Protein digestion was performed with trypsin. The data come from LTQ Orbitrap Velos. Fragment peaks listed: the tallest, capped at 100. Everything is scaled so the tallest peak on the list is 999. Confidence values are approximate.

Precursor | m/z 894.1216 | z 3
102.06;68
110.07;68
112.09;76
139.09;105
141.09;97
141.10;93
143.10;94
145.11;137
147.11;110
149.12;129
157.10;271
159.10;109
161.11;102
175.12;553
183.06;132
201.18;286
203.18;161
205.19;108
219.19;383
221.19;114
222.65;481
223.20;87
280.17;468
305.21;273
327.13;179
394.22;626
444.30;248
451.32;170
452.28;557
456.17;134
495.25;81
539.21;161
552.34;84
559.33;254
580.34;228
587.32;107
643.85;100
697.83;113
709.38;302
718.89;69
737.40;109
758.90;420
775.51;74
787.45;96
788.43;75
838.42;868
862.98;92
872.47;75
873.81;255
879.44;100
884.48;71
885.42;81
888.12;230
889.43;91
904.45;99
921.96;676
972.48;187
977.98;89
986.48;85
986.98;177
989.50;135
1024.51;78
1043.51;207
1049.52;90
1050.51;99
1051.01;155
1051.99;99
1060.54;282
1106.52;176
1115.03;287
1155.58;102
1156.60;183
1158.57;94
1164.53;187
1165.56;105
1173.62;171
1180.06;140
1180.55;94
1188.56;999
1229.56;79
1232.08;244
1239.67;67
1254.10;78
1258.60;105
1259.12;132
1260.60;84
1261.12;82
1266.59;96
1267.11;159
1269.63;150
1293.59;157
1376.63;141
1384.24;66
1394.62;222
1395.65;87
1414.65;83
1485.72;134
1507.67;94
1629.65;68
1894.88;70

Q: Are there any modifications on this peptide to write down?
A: Yes, record an iTRAQ 8-plex tag on the N-terminus.

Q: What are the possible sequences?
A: [iTRAQ8plex]-FQEEPNDETILASDLDDLRR
Match confidence: confident

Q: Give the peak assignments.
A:
102.06	immonium E
112.09	immonium R-NH3
175.12	y1
222.65	y3(2+)
280.17	y4(2+)
327.13	internal PND
394.22	y6(2+)
444.30	y3
452.28	b1
456.17	internal EPND
495.25	y8(2+)
552.34	a2
559.33	y4
580.34	b2
587.32	y10(2+)
643.85	y11(2+)
709.38	b3
758.90	y13(2+)
787.45	y6
838.42	b4
888.12	prec-H2O(3+)
921.96	y16(2+)
972.48	y8-NH3
977.98	y17-NH3(2+)
986.48	y17(2+)
986.98	y17(2+) M+1
989.50	y8
1043.51	y9-NH3
1049.52	b6
1051.01	y18(2+)
1060.54	y9
1106.52	y19-NH3(2+)
1115.03	y19(2+)
1156.60	y10-NH3
1164.53	b7
1173.62	y10
1293.59	b8
1376.63	b9-H2O
1394.62	b9